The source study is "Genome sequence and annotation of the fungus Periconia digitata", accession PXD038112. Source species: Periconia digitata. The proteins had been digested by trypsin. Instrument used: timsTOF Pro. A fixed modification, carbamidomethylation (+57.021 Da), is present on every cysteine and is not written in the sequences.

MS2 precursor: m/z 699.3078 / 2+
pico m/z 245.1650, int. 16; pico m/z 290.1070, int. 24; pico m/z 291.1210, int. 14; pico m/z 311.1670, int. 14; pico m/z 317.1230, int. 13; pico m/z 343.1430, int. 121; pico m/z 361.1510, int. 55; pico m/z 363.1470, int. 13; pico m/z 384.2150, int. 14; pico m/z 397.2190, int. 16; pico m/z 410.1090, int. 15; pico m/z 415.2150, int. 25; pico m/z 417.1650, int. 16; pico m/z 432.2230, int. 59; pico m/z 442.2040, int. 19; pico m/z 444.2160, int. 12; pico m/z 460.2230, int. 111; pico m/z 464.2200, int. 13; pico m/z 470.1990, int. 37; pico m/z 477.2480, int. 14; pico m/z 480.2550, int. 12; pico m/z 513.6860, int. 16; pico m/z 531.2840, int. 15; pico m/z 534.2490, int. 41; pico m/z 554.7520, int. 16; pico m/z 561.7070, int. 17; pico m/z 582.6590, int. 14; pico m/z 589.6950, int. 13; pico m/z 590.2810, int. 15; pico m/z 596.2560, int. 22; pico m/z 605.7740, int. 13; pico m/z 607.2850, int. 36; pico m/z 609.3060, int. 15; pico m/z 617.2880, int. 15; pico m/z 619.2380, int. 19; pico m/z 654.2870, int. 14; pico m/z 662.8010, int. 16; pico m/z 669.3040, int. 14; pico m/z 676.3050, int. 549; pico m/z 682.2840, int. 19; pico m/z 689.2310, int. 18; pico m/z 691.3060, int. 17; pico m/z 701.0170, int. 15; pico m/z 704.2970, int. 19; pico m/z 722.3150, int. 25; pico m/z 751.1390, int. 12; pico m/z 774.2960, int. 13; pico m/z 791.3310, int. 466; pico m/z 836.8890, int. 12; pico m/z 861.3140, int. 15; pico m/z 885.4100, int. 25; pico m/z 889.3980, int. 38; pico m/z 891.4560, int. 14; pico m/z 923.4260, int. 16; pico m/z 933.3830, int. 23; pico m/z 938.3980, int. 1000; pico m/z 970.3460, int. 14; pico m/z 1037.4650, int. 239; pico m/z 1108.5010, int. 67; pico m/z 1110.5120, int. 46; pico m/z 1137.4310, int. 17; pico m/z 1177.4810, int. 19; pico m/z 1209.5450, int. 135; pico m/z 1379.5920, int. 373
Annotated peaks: 464.2200 y4 | 676.3050 y6 | 791.3310 y7 | 938.3980 y8 | 1037.4650 y9 | 1108.5010 y10 | 554.7520 y10²⁺ | 1209.5450 y11 | 361.1510 b4 | 460.2230 b5 | 607.2850 b6 | 722.3150 b7 | 774.2960 y7-NH3 | 343.1430 b4-H2O | 442.2040 b5-H2O | 704.2970 b7-H2O | 432.2230 a5
Peptide: GMTAVFDPDTGMR (99%)
Molecular formula: C58H92N16O20S2; Monoisotopic mass: 1396.6115 Da; Precursor mass error: -7.5 ppm; Bonds covered: 7 of 12; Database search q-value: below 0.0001; Source protein: Large ribosomal subunit protein uL3m (PDIGIT_LOCUS11863, A0A9W4UNV3); Position in protein: 103-115; Organism: Periconia digitata; Order taken from the database: G1-M2, P8-D9, T10-R13